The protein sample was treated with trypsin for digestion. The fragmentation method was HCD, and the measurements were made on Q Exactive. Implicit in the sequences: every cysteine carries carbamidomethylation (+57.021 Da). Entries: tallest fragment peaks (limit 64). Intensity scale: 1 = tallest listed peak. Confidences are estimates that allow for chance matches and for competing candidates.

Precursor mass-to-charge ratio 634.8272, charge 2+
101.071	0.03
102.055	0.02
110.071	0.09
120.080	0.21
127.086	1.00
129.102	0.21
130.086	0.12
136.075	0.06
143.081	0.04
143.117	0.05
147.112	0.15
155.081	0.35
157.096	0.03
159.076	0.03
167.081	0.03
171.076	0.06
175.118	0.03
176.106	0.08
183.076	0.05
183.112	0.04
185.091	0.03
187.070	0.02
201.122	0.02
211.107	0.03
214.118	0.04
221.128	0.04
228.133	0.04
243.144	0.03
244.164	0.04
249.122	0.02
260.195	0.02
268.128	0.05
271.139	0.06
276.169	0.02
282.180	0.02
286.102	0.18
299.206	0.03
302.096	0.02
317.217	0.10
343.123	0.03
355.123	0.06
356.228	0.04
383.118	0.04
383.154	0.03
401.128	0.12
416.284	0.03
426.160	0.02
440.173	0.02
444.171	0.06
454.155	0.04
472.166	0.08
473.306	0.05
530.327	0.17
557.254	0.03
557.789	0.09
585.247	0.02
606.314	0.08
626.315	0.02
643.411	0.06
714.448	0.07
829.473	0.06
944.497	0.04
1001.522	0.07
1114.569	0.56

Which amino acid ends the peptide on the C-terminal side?
Residue: lysine (K).

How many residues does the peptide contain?
Residue count: 14.

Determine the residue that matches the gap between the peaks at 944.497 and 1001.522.
Here the gap is 57.025, a match for glycine (G) with its residue mass of 57.021.

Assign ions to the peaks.
| m/z | ion |
|---|---|
| 127.086 | a2 |
| 129.102 | y1-H2O |
| 130.086 | y1-NH3 |
| 143.081 | int P(ox)G-CO |
| 147.112 | y1 |
| 155.081 | b2 |
| 157.096 | int GV |
| 159.076 | int DA-CO |
| 171.076 | int P(ox)G |
| 183.112 | int PP(ox)-CO |
| 187.070 | int DA |
| 211.107 | int PP(ox) |
| 214.118 | int GGV |
| 228.133 | int IGG |
| 260.195 | y2 |
| 268.128 | b3 |
| 271.139 | int GGVG |
| 286.102 | int P(ox)GD |
| 299.206 | y3-H2O |
| 302.096 | int DDA |
| 317.217 | y3 |
| 383.154 | int PP(ox)GD |
| 401.128 | int P(ox)GDD |
| 416.284 | y4 |
| 440.173 | b5 |
| 472.166 | int P(ox)GDDA |
| 473.306 | y5 |
| 530.327 | y6 |
| 557.789 | y12²⁺ |
| 585.247 | int P(ox)GDDAI |
| 606.314 | y13²⁺ |
| 626.315 | precursor-NH3²⁺ |
| 643.411 | y7 |
| 714.448 | y8 |
| 829.473 | y9 |
| 944.497 | y10 |
| 1001.522 | y11 |
| 1114.569 | y12 |

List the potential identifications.
GPP(ox)GDDAIGGVGIK
Match probability: 90%